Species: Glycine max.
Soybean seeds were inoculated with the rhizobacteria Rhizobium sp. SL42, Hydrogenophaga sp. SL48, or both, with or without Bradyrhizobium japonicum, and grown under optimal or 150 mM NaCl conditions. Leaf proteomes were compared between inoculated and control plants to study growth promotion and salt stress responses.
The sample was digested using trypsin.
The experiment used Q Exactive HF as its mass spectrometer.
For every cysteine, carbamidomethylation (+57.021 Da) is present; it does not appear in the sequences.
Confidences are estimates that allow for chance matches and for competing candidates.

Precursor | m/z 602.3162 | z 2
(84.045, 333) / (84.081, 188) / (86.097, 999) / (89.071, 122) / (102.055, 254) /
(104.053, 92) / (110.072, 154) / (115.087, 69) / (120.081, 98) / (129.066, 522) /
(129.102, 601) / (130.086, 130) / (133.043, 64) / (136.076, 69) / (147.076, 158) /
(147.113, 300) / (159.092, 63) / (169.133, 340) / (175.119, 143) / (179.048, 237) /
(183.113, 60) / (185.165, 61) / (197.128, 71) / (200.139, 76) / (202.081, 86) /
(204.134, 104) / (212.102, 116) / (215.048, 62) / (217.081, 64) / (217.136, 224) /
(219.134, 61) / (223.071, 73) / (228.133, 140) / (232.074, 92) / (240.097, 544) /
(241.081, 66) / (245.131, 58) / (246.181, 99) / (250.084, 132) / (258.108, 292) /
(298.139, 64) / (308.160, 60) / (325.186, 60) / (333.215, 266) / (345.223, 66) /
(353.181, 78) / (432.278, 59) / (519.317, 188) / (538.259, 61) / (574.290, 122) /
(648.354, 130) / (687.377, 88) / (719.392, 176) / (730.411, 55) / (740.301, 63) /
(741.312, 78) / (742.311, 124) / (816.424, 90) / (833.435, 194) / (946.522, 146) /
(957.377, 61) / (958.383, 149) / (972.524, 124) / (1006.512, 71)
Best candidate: EQLNAESVSVK (99%)
PTMs: none | Formula: C50H86N14O20 | Mass error: +3.0 ppm | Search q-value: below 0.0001 | Observed mass: 1202.618 Da | Residues the ladder does not order: E1-Q2
Labelled peaks: [(147.11, "y1"), (246.18, "y2"), (333.22, "y3"), (432.28, "y4"), (519.32, "y5"), (648.35, "y6"), (719.39, "y7"), (833.44, "y8"), (946.52, "y9"), (258.11, "b2"), (129.10, "y1-H2O"), (130.09, "y1-NH3"), (240.10, "b2-H2O"), (241.08, "b2-NH3"), (353.18, "b3-H2O"), (538.26, "b5-H2O"), (102.06, "a1"), (200.14, "int LN-CO"), (217.08, "int ES"), (228.13, "int LN"), (84.05, "immonium E-H2O"), (84.08, "immonium K-NH3"), (86.10, "immonium L/I")]